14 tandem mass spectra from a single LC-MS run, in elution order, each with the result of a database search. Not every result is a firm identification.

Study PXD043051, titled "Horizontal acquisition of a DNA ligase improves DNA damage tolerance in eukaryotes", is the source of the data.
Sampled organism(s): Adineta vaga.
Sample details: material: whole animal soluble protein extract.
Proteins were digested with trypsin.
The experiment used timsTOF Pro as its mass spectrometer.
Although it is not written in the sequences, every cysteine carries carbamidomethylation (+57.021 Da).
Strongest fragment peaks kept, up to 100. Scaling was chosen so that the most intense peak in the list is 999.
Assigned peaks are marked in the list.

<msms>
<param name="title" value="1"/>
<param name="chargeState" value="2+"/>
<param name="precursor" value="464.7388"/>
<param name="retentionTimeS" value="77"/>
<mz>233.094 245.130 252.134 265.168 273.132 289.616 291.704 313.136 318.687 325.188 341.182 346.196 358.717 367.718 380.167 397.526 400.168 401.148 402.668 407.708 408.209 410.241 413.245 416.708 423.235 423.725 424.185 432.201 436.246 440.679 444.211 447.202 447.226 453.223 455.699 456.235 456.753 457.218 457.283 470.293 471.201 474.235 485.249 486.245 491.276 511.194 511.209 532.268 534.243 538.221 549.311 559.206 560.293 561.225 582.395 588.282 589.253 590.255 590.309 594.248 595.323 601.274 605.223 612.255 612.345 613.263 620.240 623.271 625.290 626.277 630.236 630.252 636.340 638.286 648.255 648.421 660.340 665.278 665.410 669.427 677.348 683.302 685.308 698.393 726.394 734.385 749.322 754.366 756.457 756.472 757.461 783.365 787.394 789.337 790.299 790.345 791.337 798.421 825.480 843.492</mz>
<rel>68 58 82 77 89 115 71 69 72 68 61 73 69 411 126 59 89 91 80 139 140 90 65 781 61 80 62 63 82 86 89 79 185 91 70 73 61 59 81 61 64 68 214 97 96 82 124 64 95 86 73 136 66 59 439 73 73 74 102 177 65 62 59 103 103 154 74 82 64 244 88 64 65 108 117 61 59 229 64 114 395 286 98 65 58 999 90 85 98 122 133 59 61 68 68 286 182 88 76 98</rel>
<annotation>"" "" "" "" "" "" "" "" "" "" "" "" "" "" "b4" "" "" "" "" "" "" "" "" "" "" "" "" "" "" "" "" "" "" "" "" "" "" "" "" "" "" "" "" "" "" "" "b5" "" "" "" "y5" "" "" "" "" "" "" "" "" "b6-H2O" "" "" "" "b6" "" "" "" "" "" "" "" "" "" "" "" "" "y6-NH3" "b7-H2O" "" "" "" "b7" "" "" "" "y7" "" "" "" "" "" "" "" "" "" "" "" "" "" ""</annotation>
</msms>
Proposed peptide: GHGQMTAVK (more likely than not, 65%); alternatively other (less likely, 35%)
Measured neutral mass: 927.463 Da

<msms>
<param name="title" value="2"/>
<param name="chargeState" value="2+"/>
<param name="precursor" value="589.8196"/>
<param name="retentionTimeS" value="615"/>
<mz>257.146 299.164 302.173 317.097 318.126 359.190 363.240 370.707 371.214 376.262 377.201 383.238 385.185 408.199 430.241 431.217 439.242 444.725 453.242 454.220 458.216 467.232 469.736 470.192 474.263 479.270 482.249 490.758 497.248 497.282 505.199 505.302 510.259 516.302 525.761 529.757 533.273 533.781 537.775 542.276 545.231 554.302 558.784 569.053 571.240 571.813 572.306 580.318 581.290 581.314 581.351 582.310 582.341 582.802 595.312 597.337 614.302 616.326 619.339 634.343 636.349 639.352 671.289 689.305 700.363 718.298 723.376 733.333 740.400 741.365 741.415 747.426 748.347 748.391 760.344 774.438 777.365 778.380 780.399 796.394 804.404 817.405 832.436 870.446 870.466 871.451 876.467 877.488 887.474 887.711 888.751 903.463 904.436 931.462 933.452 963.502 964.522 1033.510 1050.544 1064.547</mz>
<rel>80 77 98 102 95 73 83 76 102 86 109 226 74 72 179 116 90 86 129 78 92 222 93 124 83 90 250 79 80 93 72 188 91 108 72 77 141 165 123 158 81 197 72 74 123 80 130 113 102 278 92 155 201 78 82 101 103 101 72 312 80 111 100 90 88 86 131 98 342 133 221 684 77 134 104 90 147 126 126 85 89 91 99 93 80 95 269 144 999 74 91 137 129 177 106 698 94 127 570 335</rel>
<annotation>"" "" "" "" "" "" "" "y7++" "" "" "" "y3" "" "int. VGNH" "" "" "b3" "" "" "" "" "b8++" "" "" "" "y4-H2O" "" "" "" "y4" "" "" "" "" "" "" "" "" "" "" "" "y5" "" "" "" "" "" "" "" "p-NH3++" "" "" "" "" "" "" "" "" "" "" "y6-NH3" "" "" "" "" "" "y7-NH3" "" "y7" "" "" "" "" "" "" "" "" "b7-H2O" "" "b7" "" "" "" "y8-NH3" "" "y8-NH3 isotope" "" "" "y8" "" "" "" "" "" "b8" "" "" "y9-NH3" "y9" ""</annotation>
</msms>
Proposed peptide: KYFSVGNHVK (highly likely, 90%)
Intensity explained: 28%; Measured neutral mass: 1177.625 Da

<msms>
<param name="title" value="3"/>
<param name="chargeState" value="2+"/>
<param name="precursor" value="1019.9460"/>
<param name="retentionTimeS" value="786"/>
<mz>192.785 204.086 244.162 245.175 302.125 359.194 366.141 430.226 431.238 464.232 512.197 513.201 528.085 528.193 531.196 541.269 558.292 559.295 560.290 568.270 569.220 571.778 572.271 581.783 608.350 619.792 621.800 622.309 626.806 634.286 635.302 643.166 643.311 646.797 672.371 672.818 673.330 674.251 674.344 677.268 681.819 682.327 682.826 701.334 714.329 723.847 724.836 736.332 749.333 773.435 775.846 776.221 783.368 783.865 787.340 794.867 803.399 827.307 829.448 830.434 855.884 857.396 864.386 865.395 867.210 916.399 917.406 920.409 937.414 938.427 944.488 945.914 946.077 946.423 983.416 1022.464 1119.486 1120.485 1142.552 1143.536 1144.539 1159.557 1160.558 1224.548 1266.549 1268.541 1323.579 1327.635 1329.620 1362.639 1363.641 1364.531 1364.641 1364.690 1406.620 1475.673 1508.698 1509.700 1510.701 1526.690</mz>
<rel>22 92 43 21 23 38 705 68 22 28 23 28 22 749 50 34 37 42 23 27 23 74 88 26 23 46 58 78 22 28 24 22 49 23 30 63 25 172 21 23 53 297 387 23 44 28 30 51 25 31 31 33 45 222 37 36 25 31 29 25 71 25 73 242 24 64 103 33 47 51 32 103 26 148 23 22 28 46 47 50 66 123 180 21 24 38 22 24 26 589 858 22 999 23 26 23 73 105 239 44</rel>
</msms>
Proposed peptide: unidentified
Measured neutral mass: 2037.877 Da

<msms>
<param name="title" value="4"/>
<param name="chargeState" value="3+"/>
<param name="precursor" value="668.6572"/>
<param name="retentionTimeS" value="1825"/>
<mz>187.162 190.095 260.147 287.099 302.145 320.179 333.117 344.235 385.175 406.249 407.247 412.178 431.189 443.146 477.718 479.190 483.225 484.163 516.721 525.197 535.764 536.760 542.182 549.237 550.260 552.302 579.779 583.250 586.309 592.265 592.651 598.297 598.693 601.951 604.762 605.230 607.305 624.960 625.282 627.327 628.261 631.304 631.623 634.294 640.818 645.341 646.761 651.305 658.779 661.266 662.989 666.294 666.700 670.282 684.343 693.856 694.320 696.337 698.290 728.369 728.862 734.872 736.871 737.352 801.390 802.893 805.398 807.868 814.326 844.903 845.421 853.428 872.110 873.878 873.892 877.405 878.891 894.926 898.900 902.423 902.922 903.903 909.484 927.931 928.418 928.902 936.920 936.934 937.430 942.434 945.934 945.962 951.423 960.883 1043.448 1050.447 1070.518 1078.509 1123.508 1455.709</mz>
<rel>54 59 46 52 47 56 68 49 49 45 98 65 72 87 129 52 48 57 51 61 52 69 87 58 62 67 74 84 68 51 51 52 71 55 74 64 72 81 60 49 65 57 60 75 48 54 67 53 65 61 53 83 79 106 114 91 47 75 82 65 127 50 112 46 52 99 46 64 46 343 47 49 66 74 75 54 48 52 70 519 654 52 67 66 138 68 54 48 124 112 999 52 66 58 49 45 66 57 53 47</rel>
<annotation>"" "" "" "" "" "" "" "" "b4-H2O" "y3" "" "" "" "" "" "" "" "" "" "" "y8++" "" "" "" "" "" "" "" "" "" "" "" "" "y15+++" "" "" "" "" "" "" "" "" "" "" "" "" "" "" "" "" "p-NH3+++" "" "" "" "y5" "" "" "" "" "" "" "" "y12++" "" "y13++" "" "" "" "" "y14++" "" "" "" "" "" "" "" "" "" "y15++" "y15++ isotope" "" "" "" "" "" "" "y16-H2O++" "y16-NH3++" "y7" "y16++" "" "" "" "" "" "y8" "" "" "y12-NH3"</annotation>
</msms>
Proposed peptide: LSDSESTLTKEEYDKMK (almost certain, 98%)
Intensity explained: 39%; Measured neutral mass: 2002.950 Da

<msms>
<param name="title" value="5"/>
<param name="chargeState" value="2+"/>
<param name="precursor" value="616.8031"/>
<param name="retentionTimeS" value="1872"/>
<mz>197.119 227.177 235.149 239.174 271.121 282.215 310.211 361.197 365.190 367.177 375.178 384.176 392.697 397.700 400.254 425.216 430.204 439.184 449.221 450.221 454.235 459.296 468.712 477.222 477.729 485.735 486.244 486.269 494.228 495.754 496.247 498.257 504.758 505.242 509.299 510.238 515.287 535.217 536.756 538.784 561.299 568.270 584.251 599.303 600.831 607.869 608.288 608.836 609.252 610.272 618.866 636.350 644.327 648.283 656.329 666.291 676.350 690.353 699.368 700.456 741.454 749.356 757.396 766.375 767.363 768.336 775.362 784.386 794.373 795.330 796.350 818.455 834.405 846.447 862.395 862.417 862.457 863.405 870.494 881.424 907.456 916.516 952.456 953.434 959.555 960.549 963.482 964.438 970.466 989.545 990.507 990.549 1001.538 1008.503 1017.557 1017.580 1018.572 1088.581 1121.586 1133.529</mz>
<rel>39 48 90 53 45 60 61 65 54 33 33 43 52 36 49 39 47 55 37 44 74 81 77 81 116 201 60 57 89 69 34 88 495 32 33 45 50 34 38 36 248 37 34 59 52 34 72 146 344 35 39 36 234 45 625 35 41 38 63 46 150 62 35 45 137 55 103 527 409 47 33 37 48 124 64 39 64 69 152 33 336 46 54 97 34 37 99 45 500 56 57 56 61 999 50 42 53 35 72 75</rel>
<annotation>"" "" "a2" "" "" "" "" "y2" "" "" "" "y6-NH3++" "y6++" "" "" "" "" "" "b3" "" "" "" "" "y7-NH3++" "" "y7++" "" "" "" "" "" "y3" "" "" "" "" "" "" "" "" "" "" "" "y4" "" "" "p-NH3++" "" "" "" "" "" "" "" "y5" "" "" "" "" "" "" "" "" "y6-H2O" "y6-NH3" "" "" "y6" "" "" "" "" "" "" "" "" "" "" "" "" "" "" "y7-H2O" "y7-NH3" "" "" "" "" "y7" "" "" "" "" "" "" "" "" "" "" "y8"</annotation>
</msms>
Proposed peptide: VYWQGTHWR (almost certain, 99%)
Intensity explained: 28%; Measured neutral mass: 1231.592 Da

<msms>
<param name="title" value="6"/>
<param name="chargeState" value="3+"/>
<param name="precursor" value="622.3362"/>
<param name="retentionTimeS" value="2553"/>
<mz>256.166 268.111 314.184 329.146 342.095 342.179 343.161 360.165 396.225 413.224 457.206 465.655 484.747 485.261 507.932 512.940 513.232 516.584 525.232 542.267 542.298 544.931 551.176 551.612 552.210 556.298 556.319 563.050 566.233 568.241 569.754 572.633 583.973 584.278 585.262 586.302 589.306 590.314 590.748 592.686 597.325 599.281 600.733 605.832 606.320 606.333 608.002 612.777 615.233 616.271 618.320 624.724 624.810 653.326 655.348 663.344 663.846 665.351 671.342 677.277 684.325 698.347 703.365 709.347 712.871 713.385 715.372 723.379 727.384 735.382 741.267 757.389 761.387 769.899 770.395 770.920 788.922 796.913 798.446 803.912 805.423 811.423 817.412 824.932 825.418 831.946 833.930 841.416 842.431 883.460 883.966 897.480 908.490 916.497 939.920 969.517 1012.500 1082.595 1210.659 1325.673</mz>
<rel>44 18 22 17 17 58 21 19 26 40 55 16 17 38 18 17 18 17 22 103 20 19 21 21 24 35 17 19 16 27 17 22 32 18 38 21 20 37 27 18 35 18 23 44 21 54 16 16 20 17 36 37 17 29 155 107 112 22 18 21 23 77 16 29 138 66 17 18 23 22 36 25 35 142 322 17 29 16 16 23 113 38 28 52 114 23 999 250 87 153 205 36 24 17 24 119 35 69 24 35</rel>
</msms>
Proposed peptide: no confident match
Measured neutral mass: 1863.987 Da

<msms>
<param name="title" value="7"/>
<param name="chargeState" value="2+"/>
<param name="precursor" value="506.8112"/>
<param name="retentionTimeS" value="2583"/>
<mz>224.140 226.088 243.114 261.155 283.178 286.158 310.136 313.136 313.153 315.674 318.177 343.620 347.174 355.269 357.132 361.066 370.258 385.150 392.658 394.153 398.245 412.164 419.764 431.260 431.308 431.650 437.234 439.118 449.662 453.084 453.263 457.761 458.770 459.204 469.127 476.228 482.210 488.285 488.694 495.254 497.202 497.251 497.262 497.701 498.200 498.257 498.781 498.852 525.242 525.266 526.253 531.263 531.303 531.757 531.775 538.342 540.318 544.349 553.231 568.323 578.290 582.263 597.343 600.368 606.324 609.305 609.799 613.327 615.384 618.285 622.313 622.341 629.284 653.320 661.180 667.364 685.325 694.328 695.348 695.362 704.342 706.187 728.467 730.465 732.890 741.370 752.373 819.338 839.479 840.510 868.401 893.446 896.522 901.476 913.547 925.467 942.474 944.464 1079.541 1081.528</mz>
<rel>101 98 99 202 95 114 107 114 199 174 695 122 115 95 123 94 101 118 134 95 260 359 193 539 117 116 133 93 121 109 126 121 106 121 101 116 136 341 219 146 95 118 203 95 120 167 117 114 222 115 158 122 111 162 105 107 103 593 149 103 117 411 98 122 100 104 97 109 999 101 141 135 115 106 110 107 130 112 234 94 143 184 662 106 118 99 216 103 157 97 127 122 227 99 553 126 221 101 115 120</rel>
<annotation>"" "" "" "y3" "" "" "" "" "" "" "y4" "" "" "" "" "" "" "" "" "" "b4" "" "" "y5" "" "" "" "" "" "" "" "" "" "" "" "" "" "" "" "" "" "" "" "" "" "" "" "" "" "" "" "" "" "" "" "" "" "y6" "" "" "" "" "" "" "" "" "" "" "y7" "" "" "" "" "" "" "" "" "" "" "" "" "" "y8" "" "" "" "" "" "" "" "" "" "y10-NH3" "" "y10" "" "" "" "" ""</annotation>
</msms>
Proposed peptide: VGQLALLGGGK (almost certain, 98%)
Intensity explained: 28%; Protein: Propionyl-CoA carboxylase beta chain, mitochondrial (EDS130_LOCUS16950, A0A814YA41); Measured neutral mass: 1011.608 Da

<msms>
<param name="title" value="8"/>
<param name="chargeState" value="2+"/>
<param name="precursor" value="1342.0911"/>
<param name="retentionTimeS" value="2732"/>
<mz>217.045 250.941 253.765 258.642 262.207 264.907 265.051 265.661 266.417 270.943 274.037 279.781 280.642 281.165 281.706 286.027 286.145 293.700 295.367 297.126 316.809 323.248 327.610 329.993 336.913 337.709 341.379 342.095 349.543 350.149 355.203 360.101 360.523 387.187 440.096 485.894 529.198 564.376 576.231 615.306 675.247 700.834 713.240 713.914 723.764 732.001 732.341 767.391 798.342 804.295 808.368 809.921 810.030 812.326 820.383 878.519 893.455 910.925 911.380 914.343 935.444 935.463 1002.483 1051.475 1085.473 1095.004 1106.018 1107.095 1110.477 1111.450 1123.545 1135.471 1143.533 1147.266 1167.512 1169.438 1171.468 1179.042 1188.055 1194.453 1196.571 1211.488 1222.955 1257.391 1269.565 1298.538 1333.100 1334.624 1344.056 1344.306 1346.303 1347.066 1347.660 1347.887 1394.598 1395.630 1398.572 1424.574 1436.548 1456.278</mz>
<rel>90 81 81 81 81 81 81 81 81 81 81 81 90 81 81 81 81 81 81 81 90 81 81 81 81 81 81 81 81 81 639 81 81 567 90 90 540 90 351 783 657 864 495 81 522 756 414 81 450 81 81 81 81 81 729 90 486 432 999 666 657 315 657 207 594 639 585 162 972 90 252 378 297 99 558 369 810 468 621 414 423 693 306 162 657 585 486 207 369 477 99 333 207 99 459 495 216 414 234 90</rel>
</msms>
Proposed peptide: none found
Measured neutral mass: 2682.168 Da

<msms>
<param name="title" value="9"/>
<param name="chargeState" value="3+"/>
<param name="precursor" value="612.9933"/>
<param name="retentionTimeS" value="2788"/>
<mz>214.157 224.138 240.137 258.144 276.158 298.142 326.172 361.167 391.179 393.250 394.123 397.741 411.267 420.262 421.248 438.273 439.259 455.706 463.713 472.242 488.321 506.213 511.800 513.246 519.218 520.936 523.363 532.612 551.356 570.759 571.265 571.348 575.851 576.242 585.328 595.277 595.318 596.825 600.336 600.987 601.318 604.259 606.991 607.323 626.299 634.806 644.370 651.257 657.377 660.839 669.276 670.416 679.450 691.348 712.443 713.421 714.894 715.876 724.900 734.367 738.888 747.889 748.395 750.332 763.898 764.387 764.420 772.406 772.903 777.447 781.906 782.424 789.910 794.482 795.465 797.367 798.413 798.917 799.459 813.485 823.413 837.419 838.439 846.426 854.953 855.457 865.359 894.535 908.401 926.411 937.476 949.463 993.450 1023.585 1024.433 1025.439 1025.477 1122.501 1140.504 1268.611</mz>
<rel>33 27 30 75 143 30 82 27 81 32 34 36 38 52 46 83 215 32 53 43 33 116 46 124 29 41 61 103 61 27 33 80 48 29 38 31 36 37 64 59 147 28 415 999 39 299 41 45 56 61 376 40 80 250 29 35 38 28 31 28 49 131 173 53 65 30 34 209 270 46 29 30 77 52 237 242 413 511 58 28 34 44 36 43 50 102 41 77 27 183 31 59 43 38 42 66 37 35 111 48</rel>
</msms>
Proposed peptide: no peptide assigned
Measured neutral mass: 1835.958 Da

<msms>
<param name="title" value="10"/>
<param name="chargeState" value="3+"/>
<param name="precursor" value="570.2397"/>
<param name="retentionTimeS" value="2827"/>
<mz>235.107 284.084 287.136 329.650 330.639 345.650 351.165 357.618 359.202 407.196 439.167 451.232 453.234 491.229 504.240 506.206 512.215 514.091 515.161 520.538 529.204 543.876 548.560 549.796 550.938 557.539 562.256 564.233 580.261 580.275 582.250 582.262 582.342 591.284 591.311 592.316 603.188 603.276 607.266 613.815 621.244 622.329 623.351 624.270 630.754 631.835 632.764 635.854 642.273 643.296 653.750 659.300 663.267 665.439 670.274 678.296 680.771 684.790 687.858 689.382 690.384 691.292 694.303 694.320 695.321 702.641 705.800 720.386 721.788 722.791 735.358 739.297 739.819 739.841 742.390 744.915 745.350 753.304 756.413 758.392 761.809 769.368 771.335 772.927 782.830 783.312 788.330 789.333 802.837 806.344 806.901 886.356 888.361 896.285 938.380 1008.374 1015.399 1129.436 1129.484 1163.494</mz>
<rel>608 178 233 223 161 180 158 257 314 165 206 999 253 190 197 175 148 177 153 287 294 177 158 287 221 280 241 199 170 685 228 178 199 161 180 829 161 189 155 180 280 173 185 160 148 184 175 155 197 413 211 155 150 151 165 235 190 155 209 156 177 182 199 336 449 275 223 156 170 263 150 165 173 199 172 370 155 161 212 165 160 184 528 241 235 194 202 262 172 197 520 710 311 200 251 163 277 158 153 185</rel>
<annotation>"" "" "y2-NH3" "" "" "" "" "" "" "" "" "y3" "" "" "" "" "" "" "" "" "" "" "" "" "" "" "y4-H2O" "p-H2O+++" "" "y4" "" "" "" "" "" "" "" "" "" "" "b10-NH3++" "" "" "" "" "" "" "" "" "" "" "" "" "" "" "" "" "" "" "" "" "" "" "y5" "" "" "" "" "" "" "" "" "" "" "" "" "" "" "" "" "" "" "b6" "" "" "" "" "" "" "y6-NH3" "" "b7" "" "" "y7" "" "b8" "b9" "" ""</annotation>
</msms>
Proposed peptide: EFEHIDDENEFER (about even, 45%); alternatively other (about even, 55%)
Measured neutral mass: 1707.697 Da

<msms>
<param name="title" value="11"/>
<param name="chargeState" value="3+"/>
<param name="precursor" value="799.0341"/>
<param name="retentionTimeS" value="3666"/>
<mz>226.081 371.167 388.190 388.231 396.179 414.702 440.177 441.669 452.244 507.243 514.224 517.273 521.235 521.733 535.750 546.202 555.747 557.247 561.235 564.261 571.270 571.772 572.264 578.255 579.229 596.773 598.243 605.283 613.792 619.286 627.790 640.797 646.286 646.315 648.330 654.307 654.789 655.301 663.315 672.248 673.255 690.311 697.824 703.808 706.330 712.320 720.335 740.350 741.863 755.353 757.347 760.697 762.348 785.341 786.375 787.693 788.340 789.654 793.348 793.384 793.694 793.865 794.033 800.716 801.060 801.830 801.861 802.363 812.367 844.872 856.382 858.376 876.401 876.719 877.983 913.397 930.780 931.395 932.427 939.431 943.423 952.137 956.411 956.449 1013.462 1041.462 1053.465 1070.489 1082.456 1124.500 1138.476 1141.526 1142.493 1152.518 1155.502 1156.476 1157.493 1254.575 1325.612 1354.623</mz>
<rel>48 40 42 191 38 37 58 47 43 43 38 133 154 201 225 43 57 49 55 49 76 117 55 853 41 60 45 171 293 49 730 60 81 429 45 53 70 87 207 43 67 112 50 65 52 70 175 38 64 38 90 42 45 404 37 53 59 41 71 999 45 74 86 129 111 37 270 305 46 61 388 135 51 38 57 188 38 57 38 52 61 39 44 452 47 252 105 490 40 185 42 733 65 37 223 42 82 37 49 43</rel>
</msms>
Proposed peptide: none found
Measured neutral mass: 2394.080 Da

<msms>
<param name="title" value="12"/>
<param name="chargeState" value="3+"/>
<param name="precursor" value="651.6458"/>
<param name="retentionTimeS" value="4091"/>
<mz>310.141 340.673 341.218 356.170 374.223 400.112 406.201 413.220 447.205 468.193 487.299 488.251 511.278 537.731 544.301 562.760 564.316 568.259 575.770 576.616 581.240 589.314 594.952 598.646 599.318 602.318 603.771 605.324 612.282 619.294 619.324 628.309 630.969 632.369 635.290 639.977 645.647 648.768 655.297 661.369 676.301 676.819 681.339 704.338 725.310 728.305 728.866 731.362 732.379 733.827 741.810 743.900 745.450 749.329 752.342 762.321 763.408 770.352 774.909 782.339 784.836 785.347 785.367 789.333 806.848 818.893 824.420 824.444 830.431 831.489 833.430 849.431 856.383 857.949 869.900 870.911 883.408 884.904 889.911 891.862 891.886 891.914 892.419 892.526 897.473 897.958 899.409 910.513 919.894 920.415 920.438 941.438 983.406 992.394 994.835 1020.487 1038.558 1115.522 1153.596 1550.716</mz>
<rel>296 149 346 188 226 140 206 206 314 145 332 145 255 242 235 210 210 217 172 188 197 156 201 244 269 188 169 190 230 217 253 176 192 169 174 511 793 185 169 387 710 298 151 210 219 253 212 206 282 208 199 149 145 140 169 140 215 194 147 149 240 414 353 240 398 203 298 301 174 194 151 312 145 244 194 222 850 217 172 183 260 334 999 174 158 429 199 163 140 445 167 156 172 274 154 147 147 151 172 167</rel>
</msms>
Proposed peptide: not identified
Measured neutral mass: 1951.916 Da

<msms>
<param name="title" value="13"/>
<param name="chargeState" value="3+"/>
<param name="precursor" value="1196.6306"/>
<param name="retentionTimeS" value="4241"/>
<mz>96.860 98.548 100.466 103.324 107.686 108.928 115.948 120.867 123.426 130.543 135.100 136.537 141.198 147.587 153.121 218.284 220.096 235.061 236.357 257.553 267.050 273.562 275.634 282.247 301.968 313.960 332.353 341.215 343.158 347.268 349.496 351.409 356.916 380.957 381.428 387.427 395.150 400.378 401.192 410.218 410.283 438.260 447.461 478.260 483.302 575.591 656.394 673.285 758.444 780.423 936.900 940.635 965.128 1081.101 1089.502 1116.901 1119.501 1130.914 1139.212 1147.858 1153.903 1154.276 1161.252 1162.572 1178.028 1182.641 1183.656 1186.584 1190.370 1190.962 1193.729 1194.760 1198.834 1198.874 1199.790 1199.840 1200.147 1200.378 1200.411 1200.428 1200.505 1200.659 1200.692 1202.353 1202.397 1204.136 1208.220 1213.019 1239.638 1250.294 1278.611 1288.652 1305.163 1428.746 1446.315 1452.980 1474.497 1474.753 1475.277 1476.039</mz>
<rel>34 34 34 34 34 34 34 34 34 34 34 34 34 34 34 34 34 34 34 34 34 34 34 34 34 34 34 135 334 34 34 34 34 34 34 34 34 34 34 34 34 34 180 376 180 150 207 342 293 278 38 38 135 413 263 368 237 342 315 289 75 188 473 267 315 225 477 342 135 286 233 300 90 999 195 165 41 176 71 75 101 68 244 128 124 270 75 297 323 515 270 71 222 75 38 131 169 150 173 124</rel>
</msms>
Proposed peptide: none found
Measured neutral mass: 3586.870 Da

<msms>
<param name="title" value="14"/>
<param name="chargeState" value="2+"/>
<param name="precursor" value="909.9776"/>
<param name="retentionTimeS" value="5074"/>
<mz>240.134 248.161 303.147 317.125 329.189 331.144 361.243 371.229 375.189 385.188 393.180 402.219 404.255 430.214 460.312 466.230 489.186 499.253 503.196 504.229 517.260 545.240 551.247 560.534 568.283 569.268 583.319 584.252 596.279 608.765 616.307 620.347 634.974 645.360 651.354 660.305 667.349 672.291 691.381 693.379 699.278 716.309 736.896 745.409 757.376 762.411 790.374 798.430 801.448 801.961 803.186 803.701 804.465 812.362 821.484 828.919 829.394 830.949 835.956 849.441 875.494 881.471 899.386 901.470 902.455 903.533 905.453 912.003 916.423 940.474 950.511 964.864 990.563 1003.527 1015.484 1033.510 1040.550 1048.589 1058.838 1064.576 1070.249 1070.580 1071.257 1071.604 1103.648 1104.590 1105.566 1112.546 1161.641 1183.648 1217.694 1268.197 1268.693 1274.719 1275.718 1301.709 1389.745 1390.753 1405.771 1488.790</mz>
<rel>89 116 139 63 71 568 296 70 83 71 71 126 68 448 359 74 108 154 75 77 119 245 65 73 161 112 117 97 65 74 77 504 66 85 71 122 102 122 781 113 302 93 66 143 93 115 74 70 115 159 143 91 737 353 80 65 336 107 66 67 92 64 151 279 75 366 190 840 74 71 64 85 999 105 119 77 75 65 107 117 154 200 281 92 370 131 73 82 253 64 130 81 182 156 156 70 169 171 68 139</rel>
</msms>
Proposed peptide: unidentified
Measured neutral mass: 1817.941 Da